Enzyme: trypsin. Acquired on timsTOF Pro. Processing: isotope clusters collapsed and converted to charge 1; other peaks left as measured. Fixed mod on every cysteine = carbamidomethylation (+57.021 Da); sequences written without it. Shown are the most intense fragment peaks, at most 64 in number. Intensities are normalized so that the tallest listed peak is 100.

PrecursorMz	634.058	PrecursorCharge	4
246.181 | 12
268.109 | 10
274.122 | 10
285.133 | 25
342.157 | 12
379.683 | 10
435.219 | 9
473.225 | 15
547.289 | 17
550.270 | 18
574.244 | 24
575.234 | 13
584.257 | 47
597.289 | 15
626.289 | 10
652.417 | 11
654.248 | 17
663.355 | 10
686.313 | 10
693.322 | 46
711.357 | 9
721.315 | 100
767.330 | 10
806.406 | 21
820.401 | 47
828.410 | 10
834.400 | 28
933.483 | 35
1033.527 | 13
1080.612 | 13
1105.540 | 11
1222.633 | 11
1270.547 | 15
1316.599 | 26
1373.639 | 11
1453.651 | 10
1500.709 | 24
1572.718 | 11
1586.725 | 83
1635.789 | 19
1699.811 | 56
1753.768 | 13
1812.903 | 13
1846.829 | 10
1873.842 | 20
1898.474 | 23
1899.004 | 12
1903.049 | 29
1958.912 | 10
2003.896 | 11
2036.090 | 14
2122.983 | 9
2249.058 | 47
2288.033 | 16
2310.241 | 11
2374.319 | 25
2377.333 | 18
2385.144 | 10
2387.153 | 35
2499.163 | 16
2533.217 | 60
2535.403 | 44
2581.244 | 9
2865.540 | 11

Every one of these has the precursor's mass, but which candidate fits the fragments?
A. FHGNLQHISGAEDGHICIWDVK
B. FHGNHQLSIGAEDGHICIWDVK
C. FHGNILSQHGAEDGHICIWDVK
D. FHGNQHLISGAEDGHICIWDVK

D

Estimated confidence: 99%
Peak labels: b(6) (721.315); y(14) (1586.725); parent (2533.217); y(15) (1699.811); y(6) (820.401); b(5) (584.257); y(20) (2249.058); a(6) (693.322); y(7) (933.483); b(7) (834.400); b(2) (285.133); a(7) (806.406); b(17) (1873.842); y(4) (547.289); b(20) (2288.033); y(21)(4+) (597.289); y(16) (1812.903); b(3) (342.157); y(2) (246.181); y(11)(2+) (686.313); internal IC (274.122)